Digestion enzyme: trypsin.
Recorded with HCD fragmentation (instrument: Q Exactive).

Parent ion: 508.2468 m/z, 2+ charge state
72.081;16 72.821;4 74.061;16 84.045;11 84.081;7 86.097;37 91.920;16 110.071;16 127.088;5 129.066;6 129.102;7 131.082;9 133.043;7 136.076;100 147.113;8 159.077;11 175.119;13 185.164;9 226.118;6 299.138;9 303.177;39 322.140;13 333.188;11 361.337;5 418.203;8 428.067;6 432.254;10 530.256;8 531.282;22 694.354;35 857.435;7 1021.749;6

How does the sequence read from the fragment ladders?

The neutral mass of the precursor (m/z 508.2468, 2+) is 1014.479 Da.

y series, C-terminal residue first, counted from water plus a proton (19.018):
y1 175.119: +156.101 = R
y2 303.177: +128.058 = Q
y3 418.203: +115.026 = D
y4 531.282: +113.079 = L/I
y5 694.354: +163.072 = Y
Delta (MH+ - last y): 321.13 = a gap of unknown composition

The b-ion series, read from the N-terminus, with a start of 1.007 (one proton):
b2 159.077: +158.070 = a gap that may be A + S, or G + T (this step gives no order)
b3 322.140: +163.063 = Y

The steps fix (158.070 Da)YYLDQR, where a mass stands for residues that they leave open. Any L could be I.

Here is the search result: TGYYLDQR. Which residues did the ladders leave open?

TG accounts for the 158.070 gap (calc. 158.069).
The peptide's calculated mass is 1014.477 Da.

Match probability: 99%
What each peak is:
y1	175.119
y2	303.177
y3	418.203
y4	531.282
y5	694.354
b2	159.077
b3	322.140
a1	74.061
a2	131.082
imm. Q-NH3	84.045
imm. L/I	86.097
imm. Y	136.076